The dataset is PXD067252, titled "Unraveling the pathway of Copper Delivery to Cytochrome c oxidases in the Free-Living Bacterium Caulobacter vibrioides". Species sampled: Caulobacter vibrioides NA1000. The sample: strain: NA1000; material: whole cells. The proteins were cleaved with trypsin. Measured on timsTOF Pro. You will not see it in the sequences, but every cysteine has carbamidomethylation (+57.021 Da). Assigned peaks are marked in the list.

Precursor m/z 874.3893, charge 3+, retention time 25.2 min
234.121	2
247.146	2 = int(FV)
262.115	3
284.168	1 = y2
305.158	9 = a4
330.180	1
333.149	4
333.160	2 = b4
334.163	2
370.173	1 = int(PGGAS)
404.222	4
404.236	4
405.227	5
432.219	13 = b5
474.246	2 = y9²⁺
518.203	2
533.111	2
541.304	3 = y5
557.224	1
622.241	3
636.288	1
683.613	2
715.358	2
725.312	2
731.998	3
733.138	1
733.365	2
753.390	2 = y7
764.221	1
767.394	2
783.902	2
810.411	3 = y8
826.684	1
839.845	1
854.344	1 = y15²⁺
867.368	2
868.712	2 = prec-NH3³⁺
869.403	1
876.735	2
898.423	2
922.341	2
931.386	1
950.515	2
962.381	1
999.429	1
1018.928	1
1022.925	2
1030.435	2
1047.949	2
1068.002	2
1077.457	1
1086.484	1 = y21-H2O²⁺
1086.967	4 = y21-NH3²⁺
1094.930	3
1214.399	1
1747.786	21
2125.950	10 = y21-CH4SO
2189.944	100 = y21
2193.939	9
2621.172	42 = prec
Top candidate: AGGFVPGGASLHNCM(+15.99)SDHGPDVASHK, probability 0.90
Mods: oxidation on M15; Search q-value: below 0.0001; Protein match: Homogentisate 1,2-dioxygenase (hmgA, B8H072); Residues whose order the peaks leave open: A1-F4, P6-L11, H12-D17, P20-D21, V22-S24, H25-K26